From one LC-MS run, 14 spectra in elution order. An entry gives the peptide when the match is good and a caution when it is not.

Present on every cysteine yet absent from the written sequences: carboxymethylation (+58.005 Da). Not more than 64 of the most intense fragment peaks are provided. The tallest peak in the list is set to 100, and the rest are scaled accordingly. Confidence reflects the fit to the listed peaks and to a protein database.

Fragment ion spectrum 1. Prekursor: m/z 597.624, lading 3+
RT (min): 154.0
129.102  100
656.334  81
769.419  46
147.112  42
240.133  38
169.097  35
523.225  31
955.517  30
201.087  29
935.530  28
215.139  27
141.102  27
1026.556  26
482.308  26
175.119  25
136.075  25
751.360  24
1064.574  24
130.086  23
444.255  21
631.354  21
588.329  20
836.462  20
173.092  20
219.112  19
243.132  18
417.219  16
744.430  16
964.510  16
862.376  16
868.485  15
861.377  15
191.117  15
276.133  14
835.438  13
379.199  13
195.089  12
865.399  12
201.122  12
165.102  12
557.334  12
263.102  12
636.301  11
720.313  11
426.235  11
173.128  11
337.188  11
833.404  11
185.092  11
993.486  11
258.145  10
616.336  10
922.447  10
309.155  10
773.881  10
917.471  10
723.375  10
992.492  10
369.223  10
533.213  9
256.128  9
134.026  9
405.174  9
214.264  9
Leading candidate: no reliable match

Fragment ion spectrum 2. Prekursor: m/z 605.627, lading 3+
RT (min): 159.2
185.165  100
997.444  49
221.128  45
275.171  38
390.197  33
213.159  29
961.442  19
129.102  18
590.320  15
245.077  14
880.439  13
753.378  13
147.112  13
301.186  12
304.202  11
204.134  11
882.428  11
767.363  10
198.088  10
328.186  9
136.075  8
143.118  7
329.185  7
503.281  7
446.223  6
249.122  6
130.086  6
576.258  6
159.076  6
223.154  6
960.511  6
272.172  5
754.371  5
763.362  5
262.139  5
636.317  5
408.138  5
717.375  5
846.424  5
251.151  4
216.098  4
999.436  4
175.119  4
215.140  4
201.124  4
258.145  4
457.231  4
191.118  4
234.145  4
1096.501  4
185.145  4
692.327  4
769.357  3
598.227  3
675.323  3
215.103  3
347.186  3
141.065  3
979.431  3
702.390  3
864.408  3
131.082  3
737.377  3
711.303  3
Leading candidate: KTCTTVAFTQVNAEDK via the M+1 peak (fair, 80%)
Fragment assignments: 129.102 = y1-H2O+, 130.086 = y1-NH3+, 147.112 = y1+, 262.139 = y2+, 576.258 = y5+, 675.323 = y6+, 692.327 = b6+, 763.362 = b7+

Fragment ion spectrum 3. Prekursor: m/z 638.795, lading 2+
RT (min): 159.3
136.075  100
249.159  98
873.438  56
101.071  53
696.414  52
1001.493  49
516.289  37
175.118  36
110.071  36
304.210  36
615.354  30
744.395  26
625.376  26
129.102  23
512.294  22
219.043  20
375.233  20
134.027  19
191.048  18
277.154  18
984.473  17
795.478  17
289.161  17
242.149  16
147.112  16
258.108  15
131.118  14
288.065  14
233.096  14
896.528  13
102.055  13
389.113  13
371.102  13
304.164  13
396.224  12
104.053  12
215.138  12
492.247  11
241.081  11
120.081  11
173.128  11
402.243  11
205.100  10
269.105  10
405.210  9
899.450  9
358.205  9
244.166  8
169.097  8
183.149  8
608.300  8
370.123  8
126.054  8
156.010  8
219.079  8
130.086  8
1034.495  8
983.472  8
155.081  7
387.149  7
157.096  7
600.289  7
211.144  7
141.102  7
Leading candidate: GCCTVALHSIR via the M+1 peak (firm, 99%)
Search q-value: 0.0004; Residues the ladder does not order: G1-C2, S9-I10
Fragment assignments: 110.071 = imm(H), 175.118 = y1+, 191.048 = a2+, 219.043 = b2+, 358.205 = y3-NH3+, 375.233 = y3+, 512.294 = y4+, 625.376 = y5+, 696.414 = y6+, 795.478 = y7+, 896.528 = y8+

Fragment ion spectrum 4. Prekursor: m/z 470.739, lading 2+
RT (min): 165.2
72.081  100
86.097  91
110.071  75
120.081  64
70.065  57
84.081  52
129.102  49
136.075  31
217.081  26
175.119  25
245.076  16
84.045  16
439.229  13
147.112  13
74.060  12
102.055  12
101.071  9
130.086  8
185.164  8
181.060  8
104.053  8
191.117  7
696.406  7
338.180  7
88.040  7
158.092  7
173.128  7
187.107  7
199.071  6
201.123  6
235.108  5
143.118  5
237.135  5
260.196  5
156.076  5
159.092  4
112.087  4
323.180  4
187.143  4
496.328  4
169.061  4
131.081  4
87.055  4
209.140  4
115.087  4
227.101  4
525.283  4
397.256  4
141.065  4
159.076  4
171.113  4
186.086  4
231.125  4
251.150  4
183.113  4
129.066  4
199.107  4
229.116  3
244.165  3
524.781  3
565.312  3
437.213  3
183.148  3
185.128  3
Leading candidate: DEAEVHLK (tentative, 60%)
Fragment assignments: 72.081 = imm(V), 84.045 = imm(E-H2O), 84.081 = imm(K-NH3), 86.097 = imm(L/I), 88.040 = a1+, 102.055 = imm(E), 110.071 = imm(H), 129.102 = y1-H2O+, 130.086 = y1-NH3+, 147.112 = y1+, 201.123 = internal EV-CO, 209.140 = internal VH-CO, 217.081 = a2+, 229.116 = internal EV, 237.135 = internal VH, 245.076 = b2+, 251.150 = internal HL, 260.196 = y2+, 397.256 = y3+, 437.213 = internal AEVH, 496.328 = y4+, 696.406 = y6+

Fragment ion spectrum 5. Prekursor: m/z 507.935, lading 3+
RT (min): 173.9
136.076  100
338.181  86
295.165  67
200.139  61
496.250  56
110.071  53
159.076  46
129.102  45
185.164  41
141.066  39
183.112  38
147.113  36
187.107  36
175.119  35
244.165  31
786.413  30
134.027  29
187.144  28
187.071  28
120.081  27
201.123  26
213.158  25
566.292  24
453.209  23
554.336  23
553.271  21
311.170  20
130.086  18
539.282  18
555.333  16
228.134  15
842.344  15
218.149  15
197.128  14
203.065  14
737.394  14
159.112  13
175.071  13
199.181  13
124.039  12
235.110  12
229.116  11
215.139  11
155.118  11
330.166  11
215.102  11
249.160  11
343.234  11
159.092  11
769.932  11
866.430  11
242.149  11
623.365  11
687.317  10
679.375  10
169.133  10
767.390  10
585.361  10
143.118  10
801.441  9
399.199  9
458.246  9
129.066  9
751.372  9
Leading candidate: QVTLDVELQPHDK (firm, 99%)
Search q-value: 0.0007; Peptide ends: one end was not made by the enzyme; Residues the ladder does not order: Q1-V2, T3-V6, L8-Q9, H11-D12
Fragment assignments: 110.071 = imm(H), 129.102 = y1-H2O+, 130.086 = y1-NH3+, 147.113 = y1+, 200.139 = a2+, 228.134 = b2+, 311.170 = b3-H2O+, 330.166 = internal TLD, 399.199 = y3+, 496.250 = y4+, 539.282 = b5-H2O+, 737.394 = y6+, 767.390 = b7-H2O+, 866.430 = y7+

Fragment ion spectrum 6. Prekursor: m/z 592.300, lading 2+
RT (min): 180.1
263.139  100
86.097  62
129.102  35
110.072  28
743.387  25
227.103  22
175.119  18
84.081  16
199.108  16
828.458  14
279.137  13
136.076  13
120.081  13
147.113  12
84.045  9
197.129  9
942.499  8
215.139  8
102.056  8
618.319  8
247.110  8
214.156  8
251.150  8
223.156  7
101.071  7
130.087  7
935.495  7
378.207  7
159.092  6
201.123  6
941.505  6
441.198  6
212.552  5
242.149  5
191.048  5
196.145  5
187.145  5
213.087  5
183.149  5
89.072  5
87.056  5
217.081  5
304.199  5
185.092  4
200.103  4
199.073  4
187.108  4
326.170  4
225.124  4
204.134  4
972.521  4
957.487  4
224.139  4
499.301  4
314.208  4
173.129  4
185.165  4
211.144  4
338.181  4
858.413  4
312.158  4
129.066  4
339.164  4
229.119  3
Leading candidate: PEVDPAATMPR (speculative, 30%)
Fragment assignments: 84.045 = imm(E-H2O), 102.056 = imm(E), 175.119 = y1+, 199.108 = a2+, 227.103 = b2+, 326.170 = b3+, 441.198 = b4+, 743.387 = y7+, 858.413 = y8+, 957.487 = y9+

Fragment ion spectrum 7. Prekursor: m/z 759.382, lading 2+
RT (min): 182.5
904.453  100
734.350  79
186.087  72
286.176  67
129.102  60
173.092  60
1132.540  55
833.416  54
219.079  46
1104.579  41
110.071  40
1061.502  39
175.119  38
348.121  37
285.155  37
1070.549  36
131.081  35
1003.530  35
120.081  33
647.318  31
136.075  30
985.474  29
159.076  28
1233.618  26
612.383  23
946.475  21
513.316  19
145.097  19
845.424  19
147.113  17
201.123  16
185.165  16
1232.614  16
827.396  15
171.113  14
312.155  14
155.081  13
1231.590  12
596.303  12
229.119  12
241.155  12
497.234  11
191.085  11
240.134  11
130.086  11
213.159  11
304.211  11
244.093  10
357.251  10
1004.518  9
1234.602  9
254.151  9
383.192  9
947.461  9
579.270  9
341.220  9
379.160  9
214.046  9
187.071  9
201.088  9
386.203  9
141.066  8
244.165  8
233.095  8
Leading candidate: ANVETVAVSPTICR (firm, 99%)
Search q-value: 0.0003; Peptide ends: one end was not made by the enzyme; Residues the ladder does not order: A1-N2, P10-C13
Fragment assignments: 175.119 = y1+, 186.087 = b2+, 285.155 = b3+, 497.234 = b5-H2O+, 596.303 = b6-H2O+, 647.318 = y5+, 734.350 = y6+, 833.416 = y7+, 904.453 = y8+, 1003.530 = y9+, 1104.579 = y10+, 1233.618 = y11+

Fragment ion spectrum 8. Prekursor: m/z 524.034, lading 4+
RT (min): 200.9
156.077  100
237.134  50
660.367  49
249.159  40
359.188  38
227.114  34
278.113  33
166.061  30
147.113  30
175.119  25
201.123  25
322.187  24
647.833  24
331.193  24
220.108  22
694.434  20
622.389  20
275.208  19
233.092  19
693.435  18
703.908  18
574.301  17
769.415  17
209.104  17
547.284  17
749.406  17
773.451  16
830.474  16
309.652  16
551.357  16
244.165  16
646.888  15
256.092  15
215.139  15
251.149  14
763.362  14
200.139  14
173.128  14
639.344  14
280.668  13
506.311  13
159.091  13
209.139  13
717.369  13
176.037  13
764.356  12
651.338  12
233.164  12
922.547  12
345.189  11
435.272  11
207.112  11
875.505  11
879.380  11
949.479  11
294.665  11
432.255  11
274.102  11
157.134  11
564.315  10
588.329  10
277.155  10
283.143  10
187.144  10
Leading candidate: VHITHEVSSLDTLHALIAH (good, 90%)
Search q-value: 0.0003; Peptide ends: one end was not made by the enzyme; Residues the ladder does not order: V1-H2, I3-H5, S8-D11, T12-L13, H14-I17
Fragment assignments: 156.077 = y1+, 209.104 = y2-H2O+, 209.139 = a2+, 227.114 = y2+, 237.134 = b2+, 294.665 = b5++, 322.187 = y3-H2O+, 331.193 = y6++, 359.188 = b6++, 435.272 = y4-H2O+, 588.329 = b5+, 639.344 = y12++, 717.369 = b6+, 875.505 = y8+

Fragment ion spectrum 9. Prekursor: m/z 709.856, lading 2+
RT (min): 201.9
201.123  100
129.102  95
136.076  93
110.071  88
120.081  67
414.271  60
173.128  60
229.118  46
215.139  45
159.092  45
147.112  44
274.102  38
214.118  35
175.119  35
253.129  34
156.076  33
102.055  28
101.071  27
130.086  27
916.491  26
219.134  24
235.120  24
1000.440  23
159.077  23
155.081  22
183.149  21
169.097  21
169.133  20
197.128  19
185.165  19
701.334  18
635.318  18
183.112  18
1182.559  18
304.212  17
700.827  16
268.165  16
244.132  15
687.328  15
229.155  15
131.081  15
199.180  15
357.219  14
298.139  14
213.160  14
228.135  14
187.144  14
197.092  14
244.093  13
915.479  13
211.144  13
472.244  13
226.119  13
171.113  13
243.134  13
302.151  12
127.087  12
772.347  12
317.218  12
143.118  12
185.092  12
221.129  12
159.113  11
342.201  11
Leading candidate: DKLDGNELDLSLS (fair, 70%)
Fragment assignments: 102.055 = imm(E), 201.123 = y2-H2O+, 219.134 = y2+, 226.119 = b2-H2O+, 244.132 = b2+, 357.219 = b3+, 472.244 = b4+, 701.334 = precursor-NH3++, 772.347 = b7+, 1000.440 = b9+, 1182.559 = b11-H2O+

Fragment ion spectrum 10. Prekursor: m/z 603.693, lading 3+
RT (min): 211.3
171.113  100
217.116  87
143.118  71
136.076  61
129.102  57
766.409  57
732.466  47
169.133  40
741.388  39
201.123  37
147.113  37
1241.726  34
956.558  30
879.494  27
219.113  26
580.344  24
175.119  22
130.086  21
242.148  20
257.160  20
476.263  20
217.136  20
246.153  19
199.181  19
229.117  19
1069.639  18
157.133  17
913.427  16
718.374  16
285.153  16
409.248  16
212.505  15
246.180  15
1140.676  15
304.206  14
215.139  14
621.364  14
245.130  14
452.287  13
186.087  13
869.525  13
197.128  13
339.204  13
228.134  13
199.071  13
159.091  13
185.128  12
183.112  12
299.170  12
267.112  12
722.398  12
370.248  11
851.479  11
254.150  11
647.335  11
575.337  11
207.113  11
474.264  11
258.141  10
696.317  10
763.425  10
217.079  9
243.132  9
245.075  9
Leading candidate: VALGAGVTALSHPLLYVK (firm, 99%)
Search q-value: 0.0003; Peptide ends: one end was not made by the enzyme; Residues the ladder does not order: V1-A2, L3-V7, P13-L15
Fragment assignments: 129.102 = y1-H2O+, 130.086 = y1-NH3+, 136.076 = imm(Y), 143.118 = a2+, 147.113 = y1+, 171.113 = b2+, 186.087 = internal GAG, 228.134 = internal AGV, 242.148 = internal ALG, 246.180 = y2+, 285.153 = internal GAGV, 299.170 = internal LGAG, 409.248 = y3+, 621.364 = y11++, 732.466 = y6+, 869.525 = y7+, 956.558 = y8+, 1069.639 = y9+, 1140.676 = y10+, 1241.726 = y11+

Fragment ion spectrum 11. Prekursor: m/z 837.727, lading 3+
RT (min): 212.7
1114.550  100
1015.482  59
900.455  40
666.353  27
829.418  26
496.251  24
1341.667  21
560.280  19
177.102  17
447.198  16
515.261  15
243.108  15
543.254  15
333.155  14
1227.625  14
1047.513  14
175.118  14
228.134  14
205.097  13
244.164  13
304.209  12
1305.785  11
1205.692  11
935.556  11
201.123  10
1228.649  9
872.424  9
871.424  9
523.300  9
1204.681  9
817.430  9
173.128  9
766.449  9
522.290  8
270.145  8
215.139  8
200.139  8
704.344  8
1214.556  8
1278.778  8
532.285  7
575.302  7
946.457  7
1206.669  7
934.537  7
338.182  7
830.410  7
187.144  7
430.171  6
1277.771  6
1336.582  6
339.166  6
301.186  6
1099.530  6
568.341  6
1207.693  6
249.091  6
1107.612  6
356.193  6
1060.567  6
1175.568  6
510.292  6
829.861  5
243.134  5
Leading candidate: M(+15.99)TNLDKDLNLCQTELEADLEK via the M+1 peak (good, 85%)
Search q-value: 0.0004; Residues the ladder does not order: M1-T2, N3-L10, A17-K21
Fragment assignments: 249.091 = b2+, 515.261 = y9-H2O++, 575.302 = y5+, 704.344 = y6+, 817.430 = y7+, 946.457 = y8+, 1047.513 = y9+, 1175.568 = y10+, 1336.582 = y11+

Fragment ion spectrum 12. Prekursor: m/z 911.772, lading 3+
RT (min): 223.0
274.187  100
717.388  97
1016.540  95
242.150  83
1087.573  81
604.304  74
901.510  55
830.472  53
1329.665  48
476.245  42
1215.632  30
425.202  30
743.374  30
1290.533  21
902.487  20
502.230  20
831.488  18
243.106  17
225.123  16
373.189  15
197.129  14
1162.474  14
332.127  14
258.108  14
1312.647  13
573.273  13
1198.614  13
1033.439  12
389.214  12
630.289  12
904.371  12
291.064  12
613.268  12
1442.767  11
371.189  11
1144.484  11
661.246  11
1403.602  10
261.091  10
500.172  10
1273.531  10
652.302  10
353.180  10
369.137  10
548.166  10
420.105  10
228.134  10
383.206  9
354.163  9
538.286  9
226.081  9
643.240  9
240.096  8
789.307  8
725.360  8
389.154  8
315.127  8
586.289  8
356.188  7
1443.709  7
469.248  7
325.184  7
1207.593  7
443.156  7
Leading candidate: LQMEAGLCEEQLNQADALLQSDVR via the M+1 peak (firm, 99%)
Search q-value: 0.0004; Residues the ladder does not order: L1-Q2, C8-E9, V23-R24
Fragment assignments: 225.123 = b2-NH3+, 228.134 = internal LN, 240.096 = internal EQ-H2O, 242.150 = b2+, 243.106 = internal NQ, 258.108 = internal EQ, 261.091 = internal ME, 274.187 = y2+, 291.064 = internal CE, 315.127 = internal QAD, 332.127 = internal MEA, 353.180 = internal EQL-H2O, 371.189 = internal EQL, 373.189 = b3+, 389.214 = y3+, 420.105 = internal CEE, 476.245 = y4+, 502.230 = b4+, 548.166 = internal CEEQ, 573.273 = b5+, 586.289 = y5-H2O+, 604.304 = y5+, 613.268 = b6-NH3+, 630.289 = b6+, 717.388 = y6+, 725.360 = b7-H2O+, 743.374 = b7+, 830.472 = y7+, 901.510 = y8+, 1016.540 = y9+, 1033.439 = b9+, 1087.573 = y10+, 1162.474 = b10+, 1198.614 = y11-NH3+, 1215.632 = y11+, 1290.533 = b11+, 1312.647 = y12-NH3+, 1329.665 = y12+, 1442.767 = y13+

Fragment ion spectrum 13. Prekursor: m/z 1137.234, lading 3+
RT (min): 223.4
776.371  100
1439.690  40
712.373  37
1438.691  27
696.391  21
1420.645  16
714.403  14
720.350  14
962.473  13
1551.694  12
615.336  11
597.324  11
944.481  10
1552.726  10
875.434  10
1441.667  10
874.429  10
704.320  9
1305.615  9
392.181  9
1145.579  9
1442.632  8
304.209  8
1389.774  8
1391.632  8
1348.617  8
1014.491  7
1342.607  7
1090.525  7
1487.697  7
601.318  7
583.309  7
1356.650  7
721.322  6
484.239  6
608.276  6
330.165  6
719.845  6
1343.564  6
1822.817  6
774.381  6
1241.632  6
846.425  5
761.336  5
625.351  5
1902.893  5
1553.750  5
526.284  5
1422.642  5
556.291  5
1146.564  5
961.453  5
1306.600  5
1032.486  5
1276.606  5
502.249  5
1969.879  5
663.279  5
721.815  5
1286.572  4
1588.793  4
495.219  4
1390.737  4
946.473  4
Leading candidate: ATLTDLVPGTEYGVGISAIMN(+0.98)SQQSVPATM(+15.99)NAR (fair, 80%) / ATLTDLVPGTEYGVGISAIMNSQ(+0.98)QSVPATM(+15.99)NAR (speculative, 10%)
These differ only in where the modification sits.
Fragment assignments for the first candidate: 330.165 = internal LTD, 484.239 = b5-H2O+, 502.249 = b5+, 597.324 = b6-H2O+, 608.276 = y5+, 615.336 = b6+, 696.391 = b7-H2O+, 712.373 = y7-CH4SO+, 714.403 = b7+, 776.371 = y7+, 875.434 = y8+, 962.473 = y9+, 1090.525 = y10+, 1305.615 = y12+, 1348.617 = y26++, 1356.650 = y13-CH4SO+, 1420.645 = y13+, 1551.694 = y14+, 1553.750 = y30-H2O++, 1822.817 = y17+

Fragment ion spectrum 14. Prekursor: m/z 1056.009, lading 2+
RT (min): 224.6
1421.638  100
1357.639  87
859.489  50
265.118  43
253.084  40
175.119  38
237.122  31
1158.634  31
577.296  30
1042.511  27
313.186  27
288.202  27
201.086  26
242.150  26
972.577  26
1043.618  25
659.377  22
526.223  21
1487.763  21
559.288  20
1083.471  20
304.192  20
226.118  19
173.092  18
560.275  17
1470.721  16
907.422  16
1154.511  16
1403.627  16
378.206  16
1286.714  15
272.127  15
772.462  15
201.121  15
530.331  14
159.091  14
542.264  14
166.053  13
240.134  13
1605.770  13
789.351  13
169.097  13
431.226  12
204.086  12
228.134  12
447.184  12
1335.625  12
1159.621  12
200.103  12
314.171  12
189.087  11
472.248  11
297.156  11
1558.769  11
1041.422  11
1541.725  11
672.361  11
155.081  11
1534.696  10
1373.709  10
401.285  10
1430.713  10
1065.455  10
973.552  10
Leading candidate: TYLQALPYFDRLDYVSM(+15.99) (good, 90%)
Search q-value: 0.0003; Peptide ends: one end was not made by the enzyme; Residues the ladder does not order: T1-Y2, L3-Q4, P7-V15
Fragment assignments: 166.053 = y1+, 189.087 = y2-CH4SO+, 237.122 = a2+, 253.084 = y2+, 265.118 = b2+, 313.186 = internal LQA, 559.288 = b5-H2O+, 560.275 = b5-NH3+, 577.296 = b5+, 1357.639 = y11-CH4SO+, 1403.627 = y11-H2O+, 1421.638 = y11+, 1470.721 = y12-CH4SO+, 1605.770 = y13+

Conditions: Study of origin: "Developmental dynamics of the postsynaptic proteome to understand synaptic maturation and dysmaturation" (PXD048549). Species listed for the study: Callithrix jacchus and Mus musculus. Recorded for this sample: health: normal; time: adult; extract: postsynaptic density fraction. Proteins were cut into peptides with trypsin. Instrument and fragmentation method: Q Exactive HF-X, HCD.